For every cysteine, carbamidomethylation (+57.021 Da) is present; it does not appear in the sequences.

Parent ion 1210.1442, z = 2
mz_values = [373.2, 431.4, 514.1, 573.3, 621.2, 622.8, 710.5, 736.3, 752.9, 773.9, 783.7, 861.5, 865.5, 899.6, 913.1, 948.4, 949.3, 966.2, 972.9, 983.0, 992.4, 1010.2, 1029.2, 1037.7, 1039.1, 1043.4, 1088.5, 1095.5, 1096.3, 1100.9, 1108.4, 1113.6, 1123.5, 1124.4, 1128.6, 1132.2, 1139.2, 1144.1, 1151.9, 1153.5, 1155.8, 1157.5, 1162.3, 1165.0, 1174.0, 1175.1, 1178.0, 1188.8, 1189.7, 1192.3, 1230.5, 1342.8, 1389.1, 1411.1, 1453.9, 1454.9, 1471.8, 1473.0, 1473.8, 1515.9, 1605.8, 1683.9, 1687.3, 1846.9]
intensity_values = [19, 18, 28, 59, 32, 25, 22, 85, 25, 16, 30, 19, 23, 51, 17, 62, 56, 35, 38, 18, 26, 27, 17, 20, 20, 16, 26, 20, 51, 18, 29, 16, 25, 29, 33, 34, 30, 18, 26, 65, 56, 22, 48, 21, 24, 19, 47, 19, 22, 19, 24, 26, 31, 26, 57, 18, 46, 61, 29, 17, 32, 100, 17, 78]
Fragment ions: y5 573.3, y6 +Y 736.3, y8 +PD 948.4, y10 +KL 1189.7, y19^2 1139.2, b13 1471.8, b15 +PD 1683.9, b16 +Y 1846.9, y9-18 1043.4, b8-17 865.5, b13-18 1453.9, b13-18 isotope 1454.9
Interpretation: AAIKELQQQGYKLPDYPEEAK, 90%
Modified residues: none
Elemental formula: C109H171N27O35
Cleavages seen: 5 of 20
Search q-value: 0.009
Measured neutral mass: 2418.274 Da
Residues whose order the peaks leave open: I3-Y11, K12-L13, P14-D15, P17-K21

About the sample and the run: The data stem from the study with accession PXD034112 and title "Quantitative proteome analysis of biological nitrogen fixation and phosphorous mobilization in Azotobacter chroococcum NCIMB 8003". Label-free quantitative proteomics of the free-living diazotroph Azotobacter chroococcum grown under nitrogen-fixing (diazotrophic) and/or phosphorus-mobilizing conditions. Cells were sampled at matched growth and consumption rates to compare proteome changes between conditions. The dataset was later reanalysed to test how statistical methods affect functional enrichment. Conditions of this sample: organism: Azotobacter chroococcum; strain: NCIMB 8003; material: cells. Cleaved with trypsin. Instrument used: Orbitrap Fusion. Fragmentation used: CID. Fragment tolerance: 0.5 m/z.